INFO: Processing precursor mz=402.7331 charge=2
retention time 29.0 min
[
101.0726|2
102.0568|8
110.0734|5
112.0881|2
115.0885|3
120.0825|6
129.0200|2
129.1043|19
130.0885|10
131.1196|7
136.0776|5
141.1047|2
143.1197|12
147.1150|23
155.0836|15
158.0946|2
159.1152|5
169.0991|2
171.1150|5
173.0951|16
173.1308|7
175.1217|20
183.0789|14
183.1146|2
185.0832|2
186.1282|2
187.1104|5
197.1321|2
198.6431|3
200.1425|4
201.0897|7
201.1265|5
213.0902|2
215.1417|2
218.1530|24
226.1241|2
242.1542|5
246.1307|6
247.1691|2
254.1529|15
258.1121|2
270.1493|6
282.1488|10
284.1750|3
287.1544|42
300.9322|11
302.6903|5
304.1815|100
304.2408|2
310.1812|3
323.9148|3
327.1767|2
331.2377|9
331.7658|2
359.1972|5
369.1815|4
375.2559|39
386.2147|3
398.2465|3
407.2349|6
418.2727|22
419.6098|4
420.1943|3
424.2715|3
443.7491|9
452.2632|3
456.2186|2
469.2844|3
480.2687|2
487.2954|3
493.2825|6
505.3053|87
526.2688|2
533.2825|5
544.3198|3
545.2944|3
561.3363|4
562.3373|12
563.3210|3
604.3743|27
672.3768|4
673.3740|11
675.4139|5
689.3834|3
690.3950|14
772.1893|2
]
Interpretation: EAVSSLAK 99%
Modifications: none; Theoretical neutral mass: 803.4389 Da; Precursor error: +15.8 ppm; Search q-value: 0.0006; Measured neutral mass: 803.452 Da; Residues whose order the peaks leave open: none
Matched peaks: a1 102.0568, y1-H2O 129.1043, y1-NH3 130.0885, y1 147.1150, a2 173.0951, b2-H2O 183.0789, y2-H2O 200.1425, b2 201.0897, y2-NH3 201.1265, y2 218.1530, b3-H2O 282.1488, y6++ 302.6903, y3 331.2377, int(SSLA) 359.1972, b4-H2O 369.1815, y4 418.2727, b5-H2O 456.2186, y5-H2O 487.2954, y5 505.3053, y6 604.3743, y7 675.4139

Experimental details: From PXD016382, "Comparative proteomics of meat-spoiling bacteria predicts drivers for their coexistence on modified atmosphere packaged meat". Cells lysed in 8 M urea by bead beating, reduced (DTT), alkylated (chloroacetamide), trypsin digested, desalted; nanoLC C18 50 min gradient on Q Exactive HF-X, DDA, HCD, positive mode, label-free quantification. Sample conditions: material: bacterial cells; medium: meat simulation medium; time: exponential growth phase. Protease: trypsin. Acquisition: HCD on Q Exactive HF-X.